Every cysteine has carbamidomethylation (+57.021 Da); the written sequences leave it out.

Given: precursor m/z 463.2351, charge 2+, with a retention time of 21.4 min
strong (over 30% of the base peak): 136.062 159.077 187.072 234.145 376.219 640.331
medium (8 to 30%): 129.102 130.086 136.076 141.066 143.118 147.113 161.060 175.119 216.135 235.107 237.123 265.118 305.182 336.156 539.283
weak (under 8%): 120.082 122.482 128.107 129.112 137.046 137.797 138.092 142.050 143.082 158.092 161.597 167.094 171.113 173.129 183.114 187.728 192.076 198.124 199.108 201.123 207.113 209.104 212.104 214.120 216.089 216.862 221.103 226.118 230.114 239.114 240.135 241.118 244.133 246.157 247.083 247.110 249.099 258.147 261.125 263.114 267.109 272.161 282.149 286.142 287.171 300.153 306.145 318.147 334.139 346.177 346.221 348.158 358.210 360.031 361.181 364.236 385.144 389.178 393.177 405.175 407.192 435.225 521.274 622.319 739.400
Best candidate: DAVTYAASK
Assignment confidence: confident, 99%
Modifications: none
Elemental formula: C40H64N10O15
Monoisotopic mass: 924.4553 Da
Precursor mass error: +0.4 ppm
Bond coverage: 7 of 8
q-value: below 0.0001
Protein match: Pyridoxine 5'-phosphate synthase (pdxJ, B4F044)
Residues: 177-185
Observed mass: 924.456 Da
Residues the ladder does not order: D1-A2
Fragment assignments: 129.10 [y(1)-H2O] | 130.09 [y(1)-NH3] | 136.08 [imm Y] | 143.08 [internal-AA] | 143.12 [internal-AV-CO] | 147.11 [y(1)] | 159.08 [a(2)] | 171.11 [internal-AV] | 173.13 [internal-VT-CO] | 183.11 [internal-VT-H2O] | 187.07 [b(2)] | 201.12 [internal-VT] | 207.11 [internal-YA-CO] | 212.10 [internal-AAS-H2O] | 216.14 [y(2)-H2O] | 230.11 [internal-AAS] | 234.15 [y(2)] | 235.11 [internal-YA] | 237.12 [internal-TY-CO] | 247.11 [internal-TY-H2O] | 258.15 [a(3)] | 265.12 [internal-TY] | 272.16 [internal-AVT] | 286.14 [b(3)] | 287.17 [y(3)-H2O] | 305.18 [y(3)] | 306.15 [internal-YAA] | 318.15 [internal-TYA-H2O] | 336.16 [internal-TYA] | 358.21 [y(4)-H2O] | 376.22 [y(4)] | 393.18 [internal-YAAS] | 407.19 [internal-TYAA] | 435.23 [internal-AVTY] | 521.27 [y(5)-H2O] | 539.28 [y(5)] | 622.32 [y(6)-H2O] | 640.33 [y(6)] | 739.40 [y(7)]

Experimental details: Species listed for the study: Candida albicans and Proteus mirabilis HI4320. The sample: strain: HI4320; medium: KBM cell culture medium; treatment: none (unconditioned medium); time: 5 h. Proteolysis was carried out with trypsin. These spectra were measured on Q Exactive HF.